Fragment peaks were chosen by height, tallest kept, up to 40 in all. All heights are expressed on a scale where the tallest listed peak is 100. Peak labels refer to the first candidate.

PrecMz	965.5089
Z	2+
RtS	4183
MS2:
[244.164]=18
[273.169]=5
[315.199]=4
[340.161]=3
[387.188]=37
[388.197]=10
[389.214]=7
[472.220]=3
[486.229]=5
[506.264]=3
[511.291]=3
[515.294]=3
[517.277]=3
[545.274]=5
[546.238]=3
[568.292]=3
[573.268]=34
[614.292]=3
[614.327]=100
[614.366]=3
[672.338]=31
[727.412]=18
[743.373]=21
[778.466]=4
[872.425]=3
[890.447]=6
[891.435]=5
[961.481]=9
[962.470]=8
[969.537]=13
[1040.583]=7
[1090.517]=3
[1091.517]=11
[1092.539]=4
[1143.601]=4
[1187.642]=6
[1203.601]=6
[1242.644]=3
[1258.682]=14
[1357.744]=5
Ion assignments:
y3 +NQK 389.214
y4 +Q 517.277
y5 +P 614.327
y6 +I 727.412
y8 +EI 969.537
y9 +A 1040.583
y10 +F 1187.642
y11 +A 1258.682
y12 +V 1357.744
b3 +(+57.02)-TID 387.188
b4 +W 573.268
b5 +V 672.338
b6 +A 743.373
b7 +F 890.447
b8 +A 961.481
b9 +E 1090.517
b10 +I 1203.601
b7-H2O 872.425
a2 244.164
a4 545.274
int. PQN 340.161
int. DWVA 472.220
Peptide matches:
1. (+57.02)-TIDWVAFAEIIPQNQK [75%]
Measured neutral mass: 1929.003 Da

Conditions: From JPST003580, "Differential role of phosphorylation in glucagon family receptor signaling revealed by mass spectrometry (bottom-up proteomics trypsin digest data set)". The sample was obtained from Homo sapiens. Sample details: strain: FreeStyle 293-F; material: cells; treatment: glucagon (1-29); dose: 1 µM; time: 10 min. Proteins were proteolysed with trypsin.